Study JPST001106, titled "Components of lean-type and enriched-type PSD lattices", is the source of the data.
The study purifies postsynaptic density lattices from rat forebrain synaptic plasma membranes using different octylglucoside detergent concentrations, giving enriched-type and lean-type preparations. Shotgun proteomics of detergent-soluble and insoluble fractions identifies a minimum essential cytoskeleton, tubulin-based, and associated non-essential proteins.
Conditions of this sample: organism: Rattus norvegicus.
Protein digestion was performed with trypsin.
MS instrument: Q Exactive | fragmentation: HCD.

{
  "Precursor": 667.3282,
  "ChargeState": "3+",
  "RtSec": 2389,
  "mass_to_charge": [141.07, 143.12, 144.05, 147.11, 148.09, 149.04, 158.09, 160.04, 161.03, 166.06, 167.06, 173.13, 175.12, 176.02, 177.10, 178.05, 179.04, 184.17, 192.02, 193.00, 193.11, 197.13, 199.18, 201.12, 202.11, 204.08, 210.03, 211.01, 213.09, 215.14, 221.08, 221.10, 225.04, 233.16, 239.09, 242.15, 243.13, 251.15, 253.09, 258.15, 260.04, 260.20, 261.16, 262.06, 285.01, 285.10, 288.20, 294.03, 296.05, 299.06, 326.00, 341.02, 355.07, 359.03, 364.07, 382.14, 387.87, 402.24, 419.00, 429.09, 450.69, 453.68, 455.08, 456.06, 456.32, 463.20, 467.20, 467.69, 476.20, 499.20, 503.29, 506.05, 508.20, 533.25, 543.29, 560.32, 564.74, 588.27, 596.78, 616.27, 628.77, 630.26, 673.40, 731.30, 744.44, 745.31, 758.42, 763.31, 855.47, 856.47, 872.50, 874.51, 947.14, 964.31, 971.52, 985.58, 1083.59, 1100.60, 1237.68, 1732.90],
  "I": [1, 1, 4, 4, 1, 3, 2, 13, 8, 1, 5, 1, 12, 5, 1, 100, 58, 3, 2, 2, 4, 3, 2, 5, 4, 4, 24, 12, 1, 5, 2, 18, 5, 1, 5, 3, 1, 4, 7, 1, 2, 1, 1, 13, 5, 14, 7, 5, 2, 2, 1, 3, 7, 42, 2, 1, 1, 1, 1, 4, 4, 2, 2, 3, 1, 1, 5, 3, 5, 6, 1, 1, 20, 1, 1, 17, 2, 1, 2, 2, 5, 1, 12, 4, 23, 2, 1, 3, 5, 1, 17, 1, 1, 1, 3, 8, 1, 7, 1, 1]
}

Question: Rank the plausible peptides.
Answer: M[Oxidation]HTTFEHDIQALGTQVR
Confidence in the match: secure

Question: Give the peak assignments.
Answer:
| m/z | ion |
|---|---|
| 158.09 | y1-NH3 |
| 175.12 | y1 |
| 221.10 | b2-CH4SO |
| 242.15 | ALG internal |
| 285.10 | b2 |
| 382.14 | EHD internal |
| 402.24 | y3 |
| 450.69 | b7++ |
| 499.20 | b8-H2O++ |
| 503.29 | y4 |
| 508.20 | b8++ |
| 543.29 | y5-NH3 |
| 560.32 | y5 |
| 564.74 | b9++ |
| 628.77 | b10++ |
| 673.40 | y6 |
| 744.44 | y7 |
| 763.31 | b6 |
| 855.47 | y8-NH3 |
| 872.50 | y8 |
| 985.58 | y9 |
| 1083.59 | y10-NH3 |
| 1100.60 | y10 |
| 1237.68 | y11 |

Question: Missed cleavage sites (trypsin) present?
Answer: No, none.

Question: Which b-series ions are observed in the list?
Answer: b2, b6, b7, b8, b9 and b10.

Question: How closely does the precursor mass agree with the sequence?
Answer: The calculated value is m/z 667.3267, and the resulting error is +2.3 ppm.